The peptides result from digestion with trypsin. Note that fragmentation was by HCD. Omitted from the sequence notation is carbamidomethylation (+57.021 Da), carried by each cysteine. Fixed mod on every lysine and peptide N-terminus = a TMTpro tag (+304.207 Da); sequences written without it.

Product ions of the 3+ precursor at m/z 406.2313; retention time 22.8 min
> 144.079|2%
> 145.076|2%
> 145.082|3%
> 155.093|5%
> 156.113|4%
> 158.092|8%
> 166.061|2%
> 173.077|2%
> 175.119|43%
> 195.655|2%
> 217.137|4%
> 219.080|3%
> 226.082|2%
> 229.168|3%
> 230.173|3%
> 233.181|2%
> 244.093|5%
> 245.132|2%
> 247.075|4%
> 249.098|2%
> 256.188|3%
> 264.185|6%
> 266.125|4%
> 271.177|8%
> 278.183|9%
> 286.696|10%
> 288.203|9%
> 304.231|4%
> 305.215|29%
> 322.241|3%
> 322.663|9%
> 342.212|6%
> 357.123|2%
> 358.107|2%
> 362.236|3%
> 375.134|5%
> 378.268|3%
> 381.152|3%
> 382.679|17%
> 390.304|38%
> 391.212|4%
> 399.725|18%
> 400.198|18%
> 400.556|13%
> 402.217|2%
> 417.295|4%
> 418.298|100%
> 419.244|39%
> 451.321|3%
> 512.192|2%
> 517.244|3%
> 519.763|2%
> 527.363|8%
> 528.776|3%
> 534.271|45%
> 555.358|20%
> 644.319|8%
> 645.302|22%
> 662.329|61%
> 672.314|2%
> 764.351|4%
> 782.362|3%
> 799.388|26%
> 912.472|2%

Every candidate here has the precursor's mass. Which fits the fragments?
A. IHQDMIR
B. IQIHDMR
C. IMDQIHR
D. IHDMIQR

The peptide is IHQDMIR (A). The matched b and y ions number 12 for A, 4 for B, 4 for C and 7 for D.

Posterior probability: 98%
Peak assignments:
* 158.092 = y1-NH3
* 175.119 = y1
* 217.137 = internal MI-CO
* 219.080 = internal DM-CO
* 244.093 = internal QD
* 245.132 = internal MI
* 247.075 = internal DM
* 266.125 = internal HQ
* 271.177 = y2-NH3
* 278.183 = b2++
* 288.203 = y2
* 305.215 = whole tag
* 322.663 = y5-H2O++
* 342.212 = b3++
* 375.134 = internal QDM
* 381.152 = internal HQD
* 390.304 = a1
* 391.212 = b4-NH3++
* 399.725 = b4++
* 400.198 = y6++
* 400.556 = precursor-NH3+++
* 402.217 = y3-NH3
* 418.298 = b1
* 419.244 = y3
* 512.192 = internal HQDM
* 517.244 = y4-NH3
* 527.363 = a2
* 534.271 = y4
* 555.358 = b2
* 644.319 = y5-H2O
* 645.302 = y5-NH3
* 662.329 = y5
* 782.362 = y6-NH3
* 799.388 = y6